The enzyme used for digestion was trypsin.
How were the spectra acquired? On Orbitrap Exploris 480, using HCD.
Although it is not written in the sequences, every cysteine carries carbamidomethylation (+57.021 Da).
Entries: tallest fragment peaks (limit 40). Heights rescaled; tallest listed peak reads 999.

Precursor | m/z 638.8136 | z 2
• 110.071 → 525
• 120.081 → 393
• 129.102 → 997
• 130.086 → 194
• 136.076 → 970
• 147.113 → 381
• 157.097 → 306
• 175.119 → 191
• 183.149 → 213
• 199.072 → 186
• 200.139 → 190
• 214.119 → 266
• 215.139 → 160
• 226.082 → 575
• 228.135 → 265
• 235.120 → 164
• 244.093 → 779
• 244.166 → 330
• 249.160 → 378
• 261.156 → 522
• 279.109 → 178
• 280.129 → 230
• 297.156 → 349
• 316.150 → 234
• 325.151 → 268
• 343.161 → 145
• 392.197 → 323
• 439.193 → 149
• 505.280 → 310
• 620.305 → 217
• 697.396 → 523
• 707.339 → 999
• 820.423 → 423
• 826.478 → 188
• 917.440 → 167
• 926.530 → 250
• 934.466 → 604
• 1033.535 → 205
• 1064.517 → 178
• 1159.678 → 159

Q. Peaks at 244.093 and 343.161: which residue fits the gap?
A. For a gap of 99.068, the match is valine (V), with residue mass 99.068.

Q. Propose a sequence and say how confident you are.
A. ENVNISDLMNK (0.99)

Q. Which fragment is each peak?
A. 129.102: y1-H2O | 130.086: y1-NH3 | 147.113: y1 | 200.139: int. NI-CO | 214.119: int. NV | 226.082: b2-H2O | 228.135: int. NI | 244.093: b2 | 261.156: y2 | 316.150: int. ISD | 325.151: b3-H2O | 343.161: b3 | 392.197: y3 | 439.193: b4-H2O | 505.280: y4 | 620.305: y5 | 707.339: y6 | 820.423: y7 | 917.440: y8-NH3 | 934.466: y8 | 1033.535: y9

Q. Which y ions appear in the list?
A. y1, y2, y3, y4, y5, y6, y7, y8 and y9.